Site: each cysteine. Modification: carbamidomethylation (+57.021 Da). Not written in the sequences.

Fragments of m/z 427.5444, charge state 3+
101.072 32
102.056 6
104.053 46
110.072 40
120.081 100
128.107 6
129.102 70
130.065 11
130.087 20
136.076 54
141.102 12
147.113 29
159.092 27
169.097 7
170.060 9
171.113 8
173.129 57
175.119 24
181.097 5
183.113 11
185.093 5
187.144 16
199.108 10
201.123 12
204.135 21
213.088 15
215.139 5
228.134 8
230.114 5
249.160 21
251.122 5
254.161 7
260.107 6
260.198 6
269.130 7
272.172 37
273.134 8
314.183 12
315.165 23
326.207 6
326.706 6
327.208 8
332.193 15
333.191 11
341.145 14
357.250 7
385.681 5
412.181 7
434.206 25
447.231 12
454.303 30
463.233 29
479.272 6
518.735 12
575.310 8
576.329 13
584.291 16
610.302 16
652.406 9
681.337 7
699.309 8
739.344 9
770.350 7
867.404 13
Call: LNWPADHASNR 95%
Modifications: none | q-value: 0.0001 | Observed mass: 1279.611 Da | Residues whose order the peaks leave open: L1-N2, A5-D6, A8-N10
Explained peaks: 110.072 [immonium H], 159.092 [immonium W], 175.119 [y1], 228.134 [b2], 385.681 [y7++], 434.206 [y8++], 447.231 [y4], 518.735 [y9-NH3++], 584.291 [y5], 770.350 [y7], 867.404 [y8]
Looks chimeric with: MKPDQAFMQGK/3 at m/z 427.54, with 147.113 [y1], 204.135 [y2], 332.193 [y3], 463.233 [y4], 610.302 [y5], 681.337 [y6]

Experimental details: Proteins were subjected to digestion with trypsin. The peptide ions were fragmented by HCD.